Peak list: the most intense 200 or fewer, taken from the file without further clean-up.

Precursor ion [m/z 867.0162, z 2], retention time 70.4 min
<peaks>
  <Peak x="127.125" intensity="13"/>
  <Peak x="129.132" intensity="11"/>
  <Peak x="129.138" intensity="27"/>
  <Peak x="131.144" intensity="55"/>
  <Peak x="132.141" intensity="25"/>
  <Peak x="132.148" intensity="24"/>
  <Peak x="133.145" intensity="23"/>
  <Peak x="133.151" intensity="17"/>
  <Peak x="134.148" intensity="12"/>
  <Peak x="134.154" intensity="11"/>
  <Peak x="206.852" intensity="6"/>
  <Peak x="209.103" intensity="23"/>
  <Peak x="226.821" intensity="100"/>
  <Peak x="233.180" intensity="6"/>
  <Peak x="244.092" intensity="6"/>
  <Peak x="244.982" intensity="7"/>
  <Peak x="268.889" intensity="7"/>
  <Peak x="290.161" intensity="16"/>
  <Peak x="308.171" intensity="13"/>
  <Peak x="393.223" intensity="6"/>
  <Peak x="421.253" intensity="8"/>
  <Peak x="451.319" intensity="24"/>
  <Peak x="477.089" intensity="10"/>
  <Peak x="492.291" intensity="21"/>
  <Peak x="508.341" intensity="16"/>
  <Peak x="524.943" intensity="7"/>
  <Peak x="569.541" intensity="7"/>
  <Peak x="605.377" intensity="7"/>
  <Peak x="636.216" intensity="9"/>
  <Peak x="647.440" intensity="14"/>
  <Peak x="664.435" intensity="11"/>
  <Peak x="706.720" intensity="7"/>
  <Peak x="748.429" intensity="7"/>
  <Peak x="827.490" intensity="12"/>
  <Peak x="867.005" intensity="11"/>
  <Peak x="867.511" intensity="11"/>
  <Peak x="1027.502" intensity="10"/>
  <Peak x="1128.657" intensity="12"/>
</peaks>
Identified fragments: reporter ion (127.125), reporter ion (129.132), reporter ion (129.138), reporter ion (131.144), reporter ion (132.141), reporter ion (132.148), reporter ion (133.145), reporter ion (133.151), reporter ion (134.148), reporter ion (134.154), b2 (209.103), b3-H2O (290.161), b3 (308.171), b4 (421.253), y1 (451.319), b5 (492.291), y2 (508.341), b6 (605.377), y4 (664.435), y5 (827.490), y8 (1128.657)
Proposed peptide: HAVIALTSIYGVGK(tmtpro)
ID confidence: very strong, 99%
PTMs: a TMTpro tag on K14
Molecular formula: C74[13C]7H134N18[15N]2O21
Monoisotopic mass: 1732.0208 Da
Share of listed intensity explained: 62%
Measured neutral mass: 1732.018 Da
Order not shown by the fragments: H1-A2, T7-I9, G11-V12

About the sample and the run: The digest was prepared with trypsin. The instrument was Orbitrap Fusion Lumos.